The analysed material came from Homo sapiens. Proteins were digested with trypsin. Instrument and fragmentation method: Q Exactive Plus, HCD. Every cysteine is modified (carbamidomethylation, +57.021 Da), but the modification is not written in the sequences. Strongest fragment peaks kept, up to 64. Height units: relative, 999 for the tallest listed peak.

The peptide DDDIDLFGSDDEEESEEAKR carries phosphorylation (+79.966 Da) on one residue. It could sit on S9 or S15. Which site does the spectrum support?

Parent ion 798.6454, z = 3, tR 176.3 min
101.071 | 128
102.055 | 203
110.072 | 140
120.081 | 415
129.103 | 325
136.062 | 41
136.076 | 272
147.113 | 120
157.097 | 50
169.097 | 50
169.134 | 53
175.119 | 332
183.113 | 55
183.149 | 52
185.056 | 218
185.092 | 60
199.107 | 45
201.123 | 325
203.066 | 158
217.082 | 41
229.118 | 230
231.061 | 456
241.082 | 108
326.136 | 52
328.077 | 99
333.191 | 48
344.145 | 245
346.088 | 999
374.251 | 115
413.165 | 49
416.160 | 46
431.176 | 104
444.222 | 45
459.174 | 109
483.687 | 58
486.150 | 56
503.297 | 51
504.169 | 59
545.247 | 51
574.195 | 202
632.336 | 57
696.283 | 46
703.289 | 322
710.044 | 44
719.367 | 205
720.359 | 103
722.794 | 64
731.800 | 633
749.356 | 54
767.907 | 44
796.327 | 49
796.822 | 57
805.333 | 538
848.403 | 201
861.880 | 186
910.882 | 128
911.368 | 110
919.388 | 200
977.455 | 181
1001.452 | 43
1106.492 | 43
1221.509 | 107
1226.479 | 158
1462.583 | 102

Result: site S9, DDDIDLFGS[Phospho]DDEEESEEAKR. The observation of y6 at 719.367, y7 at 848.403 and y8 at 977.455 is consistent with S9 and inconsistent with S15.

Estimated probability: 99%
Peak annotations: [(102.055, "imm. E"), (120.081, "imm. F"), (175.119, "y1"), (201.123, "int. DI-CO"), (203.066, "a2"), (217.082, "int. ES"), (229.118, "int. DI"), (231.061, "b2"), (328.077, "b3-H2O"), (344.145, "int. DDI"), (346.088, "b3"), (374.251, "y3"), (431.176, "a4"), (459.174, "b4"), (503.297, "y4"), (545.247, "y9-NH3^2+"), (574.195, "b5"), (632.336, "y5"), (703.289, "y12-H3PO4^2+"), (719.367, "y6"), (731.800, "y13-H3PO4^2+"), (805.333, "y14-H3PO4^2+"), (848.403, "y7"), (861.880, "y15-H3PO4^2+"), (919.388, "y16-H3PO4^2+"), (977.455, "y8"), (1106.492, "y9"), (1221.509, "y10"), (1462.583, "y13-H3PO4")]